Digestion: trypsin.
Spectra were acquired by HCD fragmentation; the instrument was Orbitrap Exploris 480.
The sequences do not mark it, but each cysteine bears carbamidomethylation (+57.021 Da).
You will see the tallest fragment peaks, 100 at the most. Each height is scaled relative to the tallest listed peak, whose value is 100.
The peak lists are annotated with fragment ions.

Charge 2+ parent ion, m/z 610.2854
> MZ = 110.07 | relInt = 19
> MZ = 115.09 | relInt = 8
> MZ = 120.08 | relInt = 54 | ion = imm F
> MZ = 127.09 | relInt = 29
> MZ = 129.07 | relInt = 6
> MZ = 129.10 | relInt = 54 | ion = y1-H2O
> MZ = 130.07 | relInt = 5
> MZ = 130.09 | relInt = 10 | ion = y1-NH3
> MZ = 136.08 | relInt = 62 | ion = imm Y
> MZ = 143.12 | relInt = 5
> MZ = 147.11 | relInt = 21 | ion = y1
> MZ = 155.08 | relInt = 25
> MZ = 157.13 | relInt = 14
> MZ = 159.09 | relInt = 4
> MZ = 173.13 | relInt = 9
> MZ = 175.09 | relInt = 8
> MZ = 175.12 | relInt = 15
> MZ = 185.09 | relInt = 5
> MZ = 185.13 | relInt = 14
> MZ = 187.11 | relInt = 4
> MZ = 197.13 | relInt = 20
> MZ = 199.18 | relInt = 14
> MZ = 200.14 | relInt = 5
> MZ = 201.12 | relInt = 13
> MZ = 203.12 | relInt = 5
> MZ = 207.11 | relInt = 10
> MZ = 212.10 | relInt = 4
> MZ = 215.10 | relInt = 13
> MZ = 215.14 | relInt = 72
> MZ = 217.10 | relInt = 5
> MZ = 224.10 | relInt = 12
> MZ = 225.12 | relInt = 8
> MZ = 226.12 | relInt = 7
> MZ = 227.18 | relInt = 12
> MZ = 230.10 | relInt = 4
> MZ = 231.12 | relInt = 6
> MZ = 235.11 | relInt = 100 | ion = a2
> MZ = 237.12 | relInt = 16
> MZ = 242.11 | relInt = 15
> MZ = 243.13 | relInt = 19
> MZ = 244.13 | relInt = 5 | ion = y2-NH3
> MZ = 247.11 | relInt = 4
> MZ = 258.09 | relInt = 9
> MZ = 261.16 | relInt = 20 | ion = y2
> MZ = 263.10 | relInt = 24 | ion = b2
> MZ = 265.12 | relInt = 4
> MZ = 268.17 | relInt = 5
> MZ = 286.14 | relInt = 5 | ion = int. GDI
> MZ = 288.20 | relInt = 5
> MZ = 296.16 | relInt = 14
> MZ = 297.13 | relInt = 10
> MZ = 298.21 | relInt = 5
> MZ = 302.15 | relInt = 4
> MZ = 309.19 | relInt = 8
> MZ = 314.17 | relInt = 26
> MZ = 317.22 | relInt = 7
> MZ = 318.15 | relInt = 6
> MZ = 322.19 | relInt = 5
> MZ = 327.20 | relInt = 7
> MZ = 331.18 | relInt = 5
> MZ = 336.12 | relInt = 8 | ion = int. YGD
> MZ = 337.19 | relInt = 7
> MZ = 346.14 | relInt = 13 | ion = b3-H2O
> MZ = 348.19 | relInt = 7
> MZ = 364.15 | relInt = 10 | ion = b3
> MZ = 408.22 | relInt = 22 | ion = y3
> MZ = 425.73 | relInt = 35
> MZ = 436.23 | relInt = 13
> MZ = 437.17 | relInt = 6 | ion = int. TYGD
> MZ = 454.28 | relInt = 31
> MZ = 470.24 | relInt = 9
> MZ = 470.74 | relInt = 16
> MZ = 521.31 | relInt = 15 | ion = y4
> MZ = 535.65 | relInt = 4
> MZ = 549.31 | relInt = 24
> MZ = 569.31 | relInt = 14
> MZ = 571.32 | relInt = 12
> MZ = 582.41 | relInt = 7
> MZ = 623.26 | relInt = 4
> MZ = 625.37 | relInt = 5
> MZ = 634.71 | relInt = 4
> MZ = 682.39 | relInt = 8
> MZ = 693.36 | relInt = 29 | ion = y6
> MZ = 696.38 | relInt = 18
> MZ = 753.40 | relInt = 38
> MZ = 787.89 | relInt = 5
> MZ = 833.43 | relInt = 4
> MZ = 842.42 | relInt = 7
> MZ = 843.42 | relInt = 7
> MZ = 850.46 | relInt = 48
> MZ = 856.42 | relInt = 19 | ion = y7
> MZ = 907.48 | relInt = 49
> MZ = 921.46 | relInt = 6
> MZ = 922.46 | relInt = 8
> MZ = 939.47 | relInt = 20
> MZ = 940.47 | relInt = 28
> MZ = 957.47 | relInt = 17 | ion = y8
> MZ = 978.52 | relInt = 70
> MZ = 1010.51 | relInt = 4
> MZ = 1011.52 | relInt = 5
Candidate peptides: {"DFTYGDIFNK": "99%"}
Modified residues: none
Monoisotopic mass: 1218.5557 Da
Precursor mass error: +0.4 ppm
Cleavages seen: 7 of 9
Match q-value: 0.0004
Measured neutral mass: 1218.556 Da
Residues whose order the peaks leave open: D1-F2, G5-D6